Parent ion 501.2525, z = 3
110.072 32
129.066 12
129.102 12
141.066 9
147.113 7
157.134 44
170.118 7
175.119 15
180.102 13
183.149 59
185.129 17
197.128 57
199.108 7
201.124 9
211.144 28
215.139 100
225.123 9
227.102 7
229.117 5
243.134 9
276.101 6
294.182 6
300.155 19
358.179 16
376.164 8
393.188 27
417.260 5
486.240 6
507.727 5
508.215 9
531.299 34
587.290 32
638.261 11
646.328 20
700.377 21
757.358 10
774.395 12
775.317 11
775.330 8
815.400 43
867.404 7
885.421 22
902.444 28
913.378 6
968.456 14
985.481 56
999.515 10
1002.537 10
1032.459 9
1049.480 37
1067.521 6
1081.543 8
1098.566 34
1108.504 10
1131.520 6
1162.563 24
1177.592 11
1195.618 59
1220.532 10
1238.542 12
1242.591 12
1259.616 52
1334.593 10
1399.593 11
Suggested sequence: ELPLM(+15.99)QQDNNRK 99%
Molecular formula: C61H104N20O22S
Calculated mass: 1500.7355 Da
Mass error: +0.1 ppm
Bond coverage: 8 of 11
From protein: Guanine nucleotide exchange factor MSS4 homolog (LOC118277506, A0A2H1W6I8)
Protein's organism: Spodoptera frugiperda
Measured neutral mass: 1500.736 Da
Order taken from the database: E1-L2, N10-R11
Assignments: 129.102 (y1-H2O); 147.113 (y1); 215.139 (a2); 225.123 (b2-H2O); 243.134 (b2); 358.179 (internal PLM(+15.99)); 417.260 (y3); 486.240 (internal PLM(+15.99)Q); 531.299 (y4); 646.328 (y5); 757.358 (y6-NH3); 885.421 (y7-NH3); 902.444 (y7); 985.481 (y8-CH4SO); 1032.459 (y8-NH3); 1049.480 (y8); 1098.566 (y9-CH4SO); 1162.563 (y9); 1195.618 (y10-CH4SO); 1242.591 (y10-NH3); 1259.616 (y10)

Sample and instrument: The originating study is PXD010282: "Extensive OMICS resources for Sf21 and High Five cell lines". Organisms in this study: Spodoptera frugiperda and Trichoplusia ni. Conditions of this sample: strain: Sf21; material: cells; extract: tryptic peptides, high pH reversed-phase prefractionated; method: MaxQuant Andromeda peak list, HCD FTMS. The proteins had been digested by trypsin. Note that fragments of known charge are reported as if singly charged.